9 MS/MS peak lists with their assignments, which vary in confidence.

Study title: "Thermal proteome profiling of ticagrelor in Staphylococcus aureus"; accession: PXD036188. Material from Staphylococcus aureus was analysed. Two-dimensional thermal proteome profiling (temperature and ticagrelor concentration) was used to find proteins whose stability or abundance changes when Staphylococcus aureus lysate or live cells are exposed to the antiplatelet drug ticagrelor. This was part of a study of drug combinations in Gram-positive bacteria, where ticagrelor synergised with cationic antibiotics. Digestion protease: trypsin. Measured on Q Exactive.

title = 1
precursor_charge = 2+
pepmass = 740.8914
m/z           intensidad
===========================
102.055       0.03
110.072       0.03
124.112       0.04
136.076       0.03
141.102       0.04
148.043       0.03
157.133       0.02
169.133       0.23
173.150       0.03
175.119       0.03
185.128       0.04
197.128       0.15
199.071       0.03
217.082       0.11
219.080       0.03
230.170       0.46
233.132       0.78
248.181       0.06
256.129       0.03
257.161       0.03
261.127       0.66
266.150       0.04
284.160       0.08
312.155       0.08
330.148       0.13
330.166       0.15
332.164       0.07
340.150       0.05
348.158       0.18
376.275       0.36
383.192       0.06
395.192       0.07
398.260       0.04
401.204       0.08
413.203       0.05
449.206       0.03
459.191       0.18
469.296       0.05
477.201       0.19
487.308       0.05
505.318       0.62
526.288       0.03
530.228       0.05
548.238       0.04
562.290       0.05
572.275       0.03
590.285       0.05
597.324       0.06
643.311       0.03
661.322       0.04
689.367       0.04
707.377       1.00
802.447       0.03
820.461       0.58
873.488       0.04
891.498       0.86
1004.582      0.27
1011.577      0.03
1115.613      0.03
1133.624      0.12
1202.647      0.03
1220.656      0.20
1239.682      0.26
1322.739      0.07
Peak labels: y1 (376.28); y2 (505.32); y4 (707.38); y5 (820.46); y6 (891.50); y7 (1004.58); y8 (1133.62); y9 (1220.66); b2 (261.13); b3 (348.16); b4 (477.20); b5 (590.29); b6 (661.32); y2-H2O (487.31); y4-H2O (689.37); y5-H2O (802.45); y6-H2O (873.49); y8-H2O (1115.61); y9-H2O (1202.65); b2-CH4SO (197.13); b3-CH4SO (284.16); b3-H2O (330.15); b4-CH4SO (413.20); b4-H2O (459.19); b5-CH4SO (526.29); b5-H2O (572.28); b6-CH4SO (597.32); b6-H2O (643.31); a2 (233.13); a4 (449.21); a5 (562.29); internal IA-CO (157.13); internal IA (185.13); internal SE-H2O (199.07); internal SE (217.08); internal LSE-H2O (312.16); internal LSE (330.17); internal SEIA (401.20); Imm-E (102.06); tag ion (230.17)
Suggested sequence: M[Oxidation]LSEIAISDEK[TMT6plex] - near certain
Formula: C60[13C]4H110N13[15N]O23S
Bonds covered: 8 of 10
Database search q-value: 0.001
Measured neutral mass: 1479.768 Da

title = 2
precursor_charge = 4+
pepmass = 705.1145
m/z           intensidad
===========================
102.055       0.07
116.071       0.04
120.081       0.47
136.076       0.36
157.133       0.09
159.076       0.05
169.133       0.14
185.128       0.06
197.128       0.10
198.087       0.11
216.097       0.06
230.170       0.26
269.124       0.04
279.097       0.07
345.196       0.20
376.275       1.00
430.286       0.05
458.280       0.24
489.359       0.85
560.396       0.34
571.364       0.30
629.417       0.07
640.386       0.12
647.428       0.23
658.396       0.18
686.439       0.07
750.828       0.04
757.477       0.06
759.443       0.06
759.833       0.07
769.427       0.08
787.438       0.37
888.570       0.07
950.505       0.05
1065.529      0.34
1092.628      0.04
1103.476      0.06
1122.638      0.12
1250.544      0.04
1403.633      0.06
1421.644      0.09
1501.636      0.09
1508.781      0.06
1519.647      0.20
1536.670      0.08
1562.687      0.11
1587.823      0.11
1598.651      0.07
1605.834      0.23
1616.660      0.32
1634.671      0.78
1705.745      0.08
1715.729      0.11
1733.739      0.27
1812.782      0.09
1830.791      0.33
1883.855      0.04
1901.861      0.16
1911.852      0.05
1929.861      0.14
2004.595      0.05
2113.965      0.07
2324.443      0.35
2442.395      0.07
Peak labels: y1 (376.28); y2 (489.36); y3 (560.40); y4 (647.43); y7 (888.57); y13 (1508.78); y14 (1605.83); b1 (345.20); b2 (458.28); b3 (571.36); b4 (658.40); b5 (787.44); b6 (950.51); b7 (1065.53); b11 (1519.65); b12 (1634.67); b13 (1733.74); b14 (1830.79); b15 (1929.86); y4-H2O (629.42); y5-H2O (686.44); y6-H2O (757.48); y14-H2O (1587.82); b4-H2O (640.39); b5-H2O (769.43); b11-H2O (1501.64); b12-H2O (1616.66); b13-H2O (1715.73); b14-H2O (1812.78); b15-H2O (1911.85); a2 (430.29); a5 (759.44); a13 (1705.75); a15 (1901.86); internal IA-CO (157.13); internal SA (159.08); internal VP-CO (169.13); internal IA (185.13); internal VP (197.13); internal AGS-H2O (198.09); internal AGS (216.10); internal YD (279.10); Imm-E (102.06); Imm-F (120.08); Imm-Y (136.08); tag ion (230.17)
Suggested sequence: [TMT6plex]-DLLSEYDFPGDDVPVIAGSALK[TMT6plex], carrying a potassium ion in place of a proton (+37.956 Da) at an undetermined site - very likely
Measured neutral mass: 2816.429 Da

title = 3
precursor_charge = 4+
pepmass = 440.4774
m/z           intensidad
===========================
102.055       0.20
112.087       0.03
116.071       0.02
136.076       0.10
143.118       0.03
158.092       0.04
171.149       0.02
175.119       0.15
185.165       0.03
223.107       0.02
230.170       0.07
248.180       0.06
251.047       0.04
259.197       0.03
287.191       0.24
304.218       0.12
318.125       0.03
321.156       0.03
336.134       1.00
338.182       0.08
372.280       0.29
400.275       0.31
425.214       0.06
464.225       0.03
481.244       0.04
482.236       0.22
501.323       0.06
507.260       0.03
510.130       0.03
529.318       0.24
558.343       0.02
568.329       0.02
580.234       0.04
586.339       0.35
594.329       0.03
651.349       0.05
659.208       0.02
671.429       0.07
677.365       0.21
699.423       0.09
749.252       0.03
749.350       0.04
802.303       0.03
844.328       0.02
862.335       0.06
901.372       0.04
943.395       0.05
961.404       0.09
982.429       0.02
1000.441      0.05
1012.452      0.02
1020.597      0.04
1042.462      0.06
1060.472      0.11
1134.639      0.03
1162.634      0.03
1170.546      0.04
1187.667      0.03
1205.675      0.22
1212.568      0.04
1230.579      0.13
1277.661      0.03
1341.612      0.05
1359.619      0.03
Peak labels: y1 (175.12); y2 (338.18); y3 (425.21); y4 (482.24); y7 (749.25); y8 (862.34); y9 (961.40); y10 (1060.47); y12 (1230.58); y13 (1359.62); b1 (287.19); b2 (400.28); b3 (529.32); b4 (586.34); b5 (699.42); b11 (1277.66); y1-NH3 (158.09); y2-NH3 (321.16); y4-H2O (464.23); y8-H2O (844.33); y9-H2O (943.40); y10-H2O (1042.46); y12-H2O (1212.57); y13-H2O (1341.61); b4-H2O (568.33); a1 (259.20); a2 (372.28); a3 (501.32); a4 (558.34); a5 (671.43); Imm-E (102.06); Imm-R-NH3 (112.09); Imm-Y (136.08); tag ion (230.17)
Suggested sequence: [TMT6plex]-GIEGLVVIGGDGSYR and a calcium ion in place of two protons (+37.947 Da), position not fixed by the fragments - very likely
Measured neutral mass: 1757.880 Da

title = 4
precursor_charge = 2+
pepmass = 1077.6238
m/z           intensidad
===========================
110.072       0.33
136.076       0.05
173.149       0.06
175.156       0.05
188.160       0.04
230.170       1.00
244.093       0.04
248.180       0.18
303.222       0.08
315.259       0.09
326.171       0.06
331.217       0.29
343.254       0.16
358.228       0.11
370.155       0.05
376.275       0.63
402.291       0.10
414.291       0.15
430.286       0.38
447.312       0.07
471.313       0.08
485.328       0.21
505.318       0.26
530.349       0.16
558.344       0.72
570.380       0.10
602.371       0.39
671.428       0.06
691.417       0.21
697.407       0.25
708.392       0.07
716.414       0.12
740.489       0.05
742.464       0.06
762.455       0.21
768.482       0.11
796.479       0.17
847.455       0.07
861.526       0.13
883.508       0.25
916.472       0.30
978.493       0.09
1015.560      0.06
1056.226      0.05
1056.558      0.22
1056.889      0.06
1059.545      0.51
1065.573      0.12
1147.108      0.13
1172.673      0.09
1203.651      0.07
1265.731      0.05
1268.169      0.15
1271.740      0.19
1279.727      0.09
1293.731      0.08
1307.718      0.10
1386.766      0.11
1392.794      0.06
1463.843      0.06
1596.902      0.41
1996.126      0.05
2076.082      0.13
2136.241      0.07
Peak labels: y1 (376.28); y2 (505.32); y4 (691.42); y5 (762.46); y6 (861.53); y9 (1172.67); y10 (1271.74); y11 (1386.77); y13 (1596.90); b1 (331.22); b2 (430.29); b3 (558.34); b5 (768.48); b6 (883.51); b10 (1293.73); b11 (1392.79); a1 (303.22); a2 (402.29); a3 (530.35); a5 (740.49); a10 (1265.73); internal PID (326.17); tag ion (230.17)
Suggested sequence: [TMT6plex]-TVQPIDVD[Dehydrated]TIVASVEK[TMT6plex] - likely / [TMT6plex]-TVQPIDVDT[Dehydrated]IVASVEK[TMT6plex] - long shot
Measured neutral mass: 2153.233 Da

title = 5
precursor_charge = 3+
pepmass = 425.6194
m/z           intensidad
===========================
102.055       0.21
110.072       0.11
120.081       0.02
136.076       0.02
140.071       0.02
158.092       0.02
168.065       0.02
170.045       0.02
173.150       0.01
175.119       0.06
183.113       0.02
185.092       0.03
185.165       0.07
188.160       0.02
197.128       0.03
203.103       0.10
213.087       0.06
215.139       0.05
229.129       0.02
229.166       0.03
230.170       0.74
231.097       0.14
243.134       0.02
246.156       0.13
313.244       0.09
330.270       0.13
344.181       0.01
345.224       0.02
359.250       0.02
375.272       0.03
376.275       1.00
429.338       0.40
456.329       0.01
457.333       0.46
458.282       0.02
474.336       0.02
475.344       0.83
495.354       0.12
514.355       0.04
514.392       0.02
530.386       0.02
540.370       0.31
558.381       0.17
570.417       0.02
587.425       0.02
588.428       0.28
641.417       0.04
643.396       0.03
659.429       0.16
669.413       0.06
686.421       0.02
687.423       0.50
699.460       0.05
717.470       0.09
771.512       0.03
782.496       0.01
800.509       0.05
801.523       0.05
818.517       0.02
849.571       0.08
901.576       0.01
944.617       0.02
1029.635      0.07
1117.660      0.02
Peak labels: y1 (376.28); y2 (475.34); y3 (588.43); y4 (717.47); y5 (818.52); b2 (457.33); b3 (558.38); b4 (687.42); b5 (800.51); y1-NH3 (359.25); y3-H2O (570.42); y4-H2O (699.46); b3-H2O (540.37); b4-H2O (669.41); b5-H2O (782.50); a1 (330.27); a2 (429.34); a3 (530.39); a4 (659.43); internal TE-CO (203.10); internal TE-H2O (213.09); internal EL-CO (215.14); internal TE (231.10); internal EL (243.13); internal TEL (344.18); Imm-E (102.06); tag ion (230.17)
Suggested sequence: K[TMT6plex]VTELVK[TMT6plex] - likely
Measured neutral mass: 1273.836 Da

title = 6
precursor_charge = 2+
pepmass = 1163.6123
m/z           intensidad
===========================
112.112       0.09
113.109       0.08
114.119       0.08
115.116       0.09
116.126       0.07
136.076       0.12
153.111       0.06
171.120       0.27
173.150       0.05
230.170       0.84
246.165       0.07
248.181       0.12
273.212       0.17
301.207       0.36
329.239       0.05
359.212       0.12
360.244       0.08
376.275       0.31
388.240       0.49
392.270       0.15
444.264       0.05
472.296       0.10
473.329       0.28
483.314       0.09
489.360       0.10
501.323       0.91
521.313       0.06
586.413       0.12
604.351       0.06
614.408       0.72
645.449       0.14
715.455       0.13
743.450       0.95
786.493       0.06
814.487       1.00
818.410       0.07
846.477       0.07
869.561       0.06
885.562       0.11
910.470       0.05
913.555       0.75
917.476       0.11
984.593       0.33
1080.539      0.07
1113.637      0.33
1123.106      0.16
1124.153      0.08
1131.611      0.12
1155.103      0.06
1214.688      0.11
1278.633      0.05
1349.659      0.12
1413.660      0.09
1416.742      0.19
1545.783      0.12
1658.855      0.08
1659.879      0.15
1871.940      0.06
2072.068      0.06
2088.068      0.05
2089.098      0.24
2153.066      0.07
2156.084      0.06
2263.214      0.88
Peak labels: y1 (376.28); y5 (910.47); y10 (1413.66); b1 (301.21); b2 (388.24); b3 (501.32); b4 (614.41); b5 (743.45); b6 (814.49); b7 (913.56); b8 (984.59); b9 (1113.64); b10 (1214.69); b12 (1416.74); b13 (1545.78); b14 (1658.86); b3-H2O (483.31); a1 (273.21); a2 (360.24); a3 (473.33); a4 (586.41); a5 (715.46); a6 (786.49); a7 (885.56); precursor-NH3 2+ (1155.10); tag ion (230.17)
Suggested sequence: [TMT6plex]-ASLIEAVAETSDELM[Dioxidation]EK[TMT6plex] - very likely
Formula: C93[13C]8H170N20[15N]2O37S
Bonds covered: 14 of 16
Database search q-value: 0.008
Measured neutral mass: 2325.210 Da

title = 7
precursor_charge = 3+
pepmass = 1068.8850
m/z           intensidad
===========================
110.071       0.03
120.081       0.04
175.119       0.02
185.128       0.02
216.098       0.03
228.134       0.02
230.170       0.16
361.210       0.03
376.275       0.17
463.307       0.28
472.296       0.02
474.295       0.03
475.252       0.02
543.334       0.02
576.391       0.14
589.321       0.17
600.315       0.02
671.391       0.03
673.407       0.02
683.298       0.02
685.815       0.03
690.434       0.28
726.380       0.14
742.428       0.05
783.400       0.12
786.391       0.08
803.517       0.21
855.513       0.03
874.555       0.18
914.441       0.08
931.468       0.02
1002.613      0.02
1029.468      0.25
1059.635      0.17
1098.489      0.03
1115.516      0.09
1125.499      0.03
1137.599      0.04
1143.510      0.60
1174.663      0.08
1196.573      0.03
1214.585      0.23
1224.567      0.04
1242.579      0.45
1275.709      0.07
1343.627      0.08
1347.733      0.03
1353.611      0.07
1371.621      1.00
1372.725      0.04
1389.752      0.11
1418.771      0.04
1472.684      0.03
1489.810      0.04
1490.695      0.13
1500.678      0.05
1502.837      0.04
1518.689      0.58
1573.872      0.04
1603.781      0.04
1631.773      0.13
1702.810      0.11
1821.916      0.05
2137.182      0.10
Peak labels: y1 (376.28); y2 (463.31); y3 (576.39); y4 (690.43); y5 (803.52); y6 (874.56); y7 (1002.61); y8 (1059.64); y9 (1174.66); y10 (1275.71); y11 (1389.75); y12 (1502.84); y13 (1573.87); b1 (361.21); b2 (474.30); b3 (589.32); b4 (726.38); b5 (783.40); b6 (914.44); b7 (1029.47); b8 (1143.51); b9 (1242.58); b10 (1371.62); b11 (1518.69); b12 (1631.77); b13 (1702.81); y4-NH3 (673.41); y11-NH3 (1372.73); y19-NH3 2+ (1137.60); b8-H2O (1125.50); b9-H2O (1224.57); b10-H2O (1353.61); b11-H2O (1500.68); a8 (1115.52); a9 (1214.59); a10 (1343.63); a11 (1490.70); a12 (1603.78); internal IA (185.13); internal NT (216.10); internal IN (228.13); Imm-H (110.07); Imm-F (120.08); tag ion (230.17)
Suggested sequence: [TMT6plex]-MIDHGMN[Deamidated]NVEFIAINTDGQALNLSK[TMT6plex] - very likely / [TMT6plex]-MIDHGMNN[Deamidated]VEFIAINTDGQALNLSK[TMT6plex] - long shot
Formula: C133[13C]8H228N34[15N]2O44S2
Bonds covered: 24 of 24
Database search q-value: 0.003
Measured neutral mass: 3203.633 Da

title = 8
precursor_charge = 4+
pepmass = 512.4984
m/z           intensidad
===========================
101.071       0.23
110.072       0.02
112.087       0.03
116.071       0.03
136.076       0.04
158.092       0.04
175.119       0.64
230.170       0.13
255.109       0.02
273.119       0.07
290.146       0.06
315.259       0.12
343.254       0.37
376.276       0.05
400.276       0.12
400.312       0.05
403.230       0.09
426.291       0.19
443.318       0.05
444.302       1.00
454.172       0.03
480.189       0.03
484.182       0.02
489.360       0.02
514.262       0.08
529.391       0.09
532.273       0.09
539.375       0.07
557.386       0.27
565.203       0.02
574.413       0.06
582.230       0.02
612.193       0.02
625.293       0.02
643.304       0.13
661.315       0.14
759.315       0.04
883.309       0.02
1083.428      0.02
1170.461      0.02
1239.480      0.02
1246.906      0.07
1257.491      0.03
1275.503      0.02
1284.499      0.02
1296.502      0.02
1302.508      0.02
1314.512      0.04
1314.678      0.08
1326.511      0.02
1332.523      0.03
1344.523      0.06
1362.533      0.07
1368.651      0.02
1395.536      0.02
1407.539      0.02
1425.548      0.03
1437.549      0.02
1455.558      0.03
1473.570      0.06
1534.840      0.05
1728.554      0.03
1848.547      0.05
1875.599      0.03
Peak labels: y1 (175.12); y2 (290.15); y3 (403.23); y4 (532.27); y5 (661.32); y11 (1275.50); y12 (1362.53); b1 (343.25); b2 (444.30); b3 (557.39); y1-NH3 (158.09); y2-NH3 (273.12); y4-H2O (514.26); y5-H2O (643.30); y7-H2O (883.31); y9-H2O (1083.43); y10-H2O (1170.46); y11-H2O (1257.49); y12-H2O (1344.52); y13-NH3 (1473.57); b2-H2O (426.29); b3-H2O (539.38); b11-H2O (1368.65); a1 (315.26); a3 (529.39); Imm-Q (101.07); Imm-R-NH3 (112.09); tag ion (230.17)
Suggested sequence: [TMT6plex]-ITIQSSSSLSDEEIDR + a calcium ion in place of two protons (+37.947 Da) (site open) - very likely
Measured neutral mass: 2045.964 Da

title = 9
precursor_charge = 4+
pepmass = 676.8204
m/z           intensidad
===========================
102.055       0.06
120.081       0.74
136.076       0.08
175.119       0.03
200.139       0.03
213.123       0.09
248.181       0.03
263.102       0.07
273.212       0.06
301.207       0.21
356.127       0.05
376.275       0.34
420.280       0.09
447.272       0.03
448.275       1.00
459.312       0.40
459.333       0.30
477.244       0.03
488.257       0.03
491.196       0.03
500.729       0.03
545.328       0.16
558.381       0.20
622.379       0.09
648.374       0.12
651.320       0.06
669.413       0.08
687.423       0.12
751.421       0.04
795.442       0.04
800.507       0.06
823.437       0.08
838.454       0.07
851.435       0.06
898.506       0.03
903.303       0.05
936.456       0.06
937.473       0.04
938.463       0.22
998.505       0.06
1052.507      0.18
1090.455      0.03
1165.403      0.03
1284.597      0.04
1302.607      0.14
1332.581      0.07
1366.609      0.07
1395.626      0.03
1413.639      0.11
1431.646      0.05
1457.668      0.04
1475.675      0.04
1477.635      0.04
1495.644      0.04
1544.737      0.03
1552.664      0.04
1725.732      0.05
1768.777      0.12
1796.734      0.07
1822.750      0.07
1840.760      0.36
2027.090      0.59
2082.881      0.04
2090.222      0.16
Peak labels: no assignments
Suggested sequence: no peptide assigned
Measured neutral mass: 2703.252 Da